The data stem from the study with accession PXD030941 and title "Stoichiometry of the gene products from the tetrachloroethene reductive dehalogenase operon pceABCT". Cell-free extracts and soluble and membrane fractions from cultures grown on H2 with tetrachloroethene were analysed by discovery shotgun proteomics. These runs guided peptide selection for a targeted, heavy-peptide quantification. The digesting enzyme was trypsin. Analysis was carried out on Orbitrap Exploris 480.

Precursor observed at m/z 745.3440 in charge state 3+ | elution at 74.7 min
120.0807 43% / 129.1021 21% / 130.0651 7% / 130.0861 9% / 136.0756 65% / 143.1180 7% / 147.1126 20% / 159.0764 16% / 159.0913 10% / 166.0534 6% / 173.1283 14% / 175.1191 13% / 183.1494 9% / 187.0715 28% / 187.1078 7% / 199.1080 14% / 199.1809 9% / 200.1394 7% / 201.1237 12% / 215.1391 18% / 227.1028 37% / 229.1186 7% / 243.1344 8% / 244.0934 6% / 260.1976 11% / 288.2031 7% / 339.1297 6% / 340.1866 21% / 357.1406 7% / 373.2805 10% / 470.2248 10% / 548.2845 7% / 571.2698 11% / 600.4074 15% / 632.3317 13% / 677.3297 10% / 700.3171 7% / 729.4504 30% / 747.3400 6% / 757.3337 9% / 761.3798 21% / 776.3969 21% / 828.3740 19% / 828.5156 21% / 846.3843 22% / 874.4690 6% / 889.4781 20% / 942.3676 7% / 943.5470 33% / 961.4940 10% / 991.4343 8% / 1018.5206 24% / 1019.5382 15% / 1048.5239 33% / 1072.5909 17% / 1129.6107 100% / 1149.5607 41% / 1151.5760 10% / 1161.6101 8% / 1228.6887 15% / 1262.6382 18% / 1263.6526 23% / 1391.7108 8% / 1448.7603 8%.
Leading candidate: EAYDMFQGMISSIQEDTIR (90%)
Molecular formula: C95H148N24O34S2 | Theoretical neutral mass: 2233.0031 Da | Error: +3.2 ppm | Intensity explained: 20% | Backbone bonds with an ion: 8 of 18 | Precursor neutral mass: 2233.010 Da
Fragment assignments: immonium F at 120.08; immonium Y at 136.08; y1 at 175.12; y2 at 288.20; y6 at 761.38; y7 at 874.47; b8 at 942.37; y8 at 961.49; y9 at 1048.52; y10 at 1161.61